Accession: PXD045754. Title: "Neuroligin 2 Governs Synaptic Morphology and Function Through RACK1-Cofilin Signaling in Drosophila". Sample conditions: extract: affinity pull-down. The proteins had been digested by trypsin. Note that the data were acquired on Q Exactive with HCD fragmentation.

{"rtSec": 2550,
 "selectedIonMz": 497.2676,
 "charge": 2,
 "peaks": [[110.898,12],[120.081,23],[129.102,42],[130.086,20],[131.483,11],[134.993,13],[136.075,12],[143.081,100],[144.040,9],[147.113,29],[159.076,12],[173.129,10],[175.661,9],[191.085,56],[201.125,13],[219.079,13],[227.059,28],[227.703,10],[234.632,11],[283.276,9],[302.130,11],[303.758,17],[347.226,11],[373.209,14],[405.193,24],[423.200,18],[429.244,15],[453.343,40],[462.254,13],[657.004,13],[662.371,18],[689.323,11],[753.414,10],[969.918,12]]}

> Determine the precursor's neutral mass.
Neutral mass = 2 × (m/z − 1.00728) = 992.521 Da.

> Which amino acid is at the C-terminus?
The residue is lysine (K).

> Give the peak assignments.
  147.113 y1
  347.226 y3
  462.254 y4
  662.371 y6
  219.079 b2
  129.102 y1-H2O
  130.086 y1-NH3
  191.085 a2

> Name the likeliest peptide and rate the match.
SMLTVDSIK
ID confidence: 99%